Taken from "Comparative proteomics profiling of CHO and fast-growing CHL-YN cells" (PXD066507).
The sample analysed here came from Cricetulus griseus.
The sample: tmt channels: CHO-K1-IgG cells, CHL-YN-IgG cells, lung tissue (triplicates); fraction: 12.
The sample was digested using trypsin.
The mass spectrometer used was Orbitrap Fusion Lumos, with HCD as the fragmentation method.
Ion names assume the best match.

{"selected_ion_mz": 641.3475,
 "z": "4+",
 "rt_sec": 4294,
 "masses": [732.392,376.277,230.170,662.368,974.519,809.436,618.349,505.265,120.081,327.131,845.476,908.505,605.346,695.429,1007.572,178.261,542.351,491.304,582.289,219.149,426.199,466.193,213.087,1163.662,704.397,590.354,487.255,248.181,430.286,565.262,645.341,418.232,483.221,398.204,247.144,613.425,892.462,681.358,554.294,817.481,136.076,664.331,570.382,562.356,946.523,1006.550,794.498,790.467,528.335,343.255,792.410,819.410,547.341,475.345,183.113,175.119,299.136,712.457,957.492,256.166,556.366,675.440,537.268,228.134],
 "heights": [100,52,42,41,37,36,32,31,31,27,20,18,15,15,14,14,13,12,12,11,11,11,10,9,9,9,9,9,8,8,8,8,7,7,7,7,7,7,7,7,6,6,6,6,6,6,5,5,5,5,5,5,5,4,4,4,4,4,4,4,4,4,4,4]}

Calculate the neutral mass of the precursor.
Multiplying (m/z − 1.00728) by 4 gives a neutral mass of 2561.361 Da.

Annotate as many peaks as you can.
732.392 [b5]; 376.277 [y1]; 230.170 [intact tag]; 662.368 [y4]; 974.519 [b7]; 809.436 [y5]; 618.349 [b4]; 505.265 [b3]; 120.081 [imm. F]; 327.131 [internal PDN]; 845.476 [b6]; 908.505 [y6]; 605.346 [y3]; 1007.572 [y7]; 491.304 [y2]; 582.289 [internal PDNVGV]; 219.149 [internal VF-CO]; 426.199 [internal PDNV]; 213.087 [internal PD]; 1163.662 [y9]; 704.397 [a5]; 590.354 [a4]; 487.255 [b3-H2O]; 645.341 [y4-NH3]; 418.232 [b2]; 483.221 [internal PDNVG]; 247.144 [internal VF]; 817.481 [a6]; 946.523 [a7]; 792.410 [y5-NH3]; 957.492 [b7-NH3]; 256.166 [internal VGV]; 228.134 [internal LN]

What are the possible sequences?
[TMT6plex]-GMSLNLEPDNVGVVVFGNDK[TMT6plex] - secure

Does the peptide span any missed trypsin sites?
No, none.